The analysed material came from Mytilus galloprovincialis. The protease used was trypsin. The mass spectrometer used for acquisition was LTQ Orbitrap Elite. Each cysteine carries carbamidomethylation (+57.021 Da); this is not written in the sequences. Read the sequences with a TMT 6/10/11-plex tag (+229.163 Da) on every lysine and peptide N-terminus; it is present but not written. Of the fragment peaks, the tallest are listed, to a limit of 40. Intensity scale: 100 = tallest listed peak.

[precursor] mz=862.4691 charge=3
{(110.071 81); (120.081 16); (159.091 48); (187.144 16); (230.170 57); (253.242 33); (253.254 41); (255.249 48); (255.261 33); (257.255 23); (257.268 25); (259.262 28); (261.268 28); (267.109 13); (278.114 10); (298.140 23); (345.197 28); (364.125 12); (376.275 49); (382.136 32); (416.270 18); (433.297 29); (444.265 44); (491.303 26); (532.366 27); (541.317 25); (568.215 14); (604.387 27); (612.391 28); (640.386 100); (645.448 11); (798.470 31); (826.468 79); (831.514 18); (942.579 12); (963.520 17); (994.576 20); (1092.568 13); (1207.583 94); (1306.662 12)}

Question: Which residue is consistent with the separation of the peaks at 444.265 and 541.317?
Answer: gap=97.052; residue=proline (P); residue mass=97.053

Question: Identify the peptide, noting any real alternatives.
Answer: DVPVWHEDVWVYNILDK (99%)

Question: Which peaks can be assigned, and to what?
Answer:
110.071 → H immonium
159.091 → W immonium
230.170 → intact tag
267.109 → internal HE
278.114 → internal YN
345.197 → b(1)+
364.125 → internal HED-H2O
376.275 → y(1)+
382.136 → internal HED
416.270 → a(2)+
444.265 → b(2)+
491.303 → y(2)+
541.317 → b(3)+
568.215 → internal WHED
604.387 → y(3)+
612.391 → a(4)+
640.386 → b(4)+
798.470 → a(5)+
826.468 → b(5)+
831.514 → y(5)+
963.520 → b(6)+
994.576 → y(6)+
1092.568 → b(7)+
1207.583 → b(8)+
1306.662 → b(9)+

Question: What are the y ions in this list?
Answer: y1, y2, y3, y5 and y6.

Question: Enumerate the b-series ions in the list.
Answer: b1, b2, b3, b4, b5, b6, b7, b8 and b9.